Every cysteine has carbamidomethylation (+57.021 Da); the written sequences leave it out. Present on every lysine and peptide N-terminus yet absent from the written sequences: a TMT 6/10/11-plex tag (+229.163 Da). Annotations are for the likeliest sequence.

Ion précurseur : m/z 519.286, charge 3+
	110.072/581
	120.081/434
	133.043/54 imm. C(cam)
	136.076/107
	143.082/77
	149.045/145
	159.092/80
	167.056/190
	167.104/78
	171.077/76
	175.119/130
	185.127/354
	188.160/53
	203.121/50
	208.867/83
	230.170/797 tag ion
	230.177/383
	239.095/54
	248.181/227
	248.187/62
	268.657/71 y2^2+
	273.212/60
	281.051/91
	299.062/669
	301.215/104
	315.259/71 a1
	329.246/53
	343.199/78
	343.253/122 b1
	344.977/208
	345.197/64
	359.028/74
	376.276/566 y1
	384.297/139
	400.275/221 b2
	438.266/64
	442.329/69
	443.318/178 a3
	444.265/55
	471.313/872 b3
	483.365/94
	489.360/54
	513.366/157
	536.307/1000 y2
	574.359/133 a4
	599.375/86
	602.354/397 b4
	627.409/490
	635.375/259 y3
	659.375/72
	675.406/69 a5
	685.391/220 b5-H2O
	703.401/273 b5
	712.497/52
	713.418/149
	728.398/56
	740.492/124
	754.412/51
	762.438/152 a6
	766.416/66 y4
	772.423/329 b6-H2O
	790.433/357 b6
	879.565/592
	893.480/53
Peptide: LGAMTSMVCK - confident, 99%
Mods: only the fixed ones
Share of listed intensity explained: 47%
From protein: Ribokinase (RBKS, Q9H477)
Position in protein: 65-74
Observed mass: 1554.836 Da
Residues whose order the peaks leave open: none

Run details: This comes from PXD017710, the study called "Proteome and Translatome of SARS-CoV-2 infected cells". organism=Homo sapiens. Recorded for this sample: run type: fraction series; material: cells; fraction: 8. Enzyme used for proteolysis: trypsin. Instrument: Q Exactive HF (fragmentation by HCD).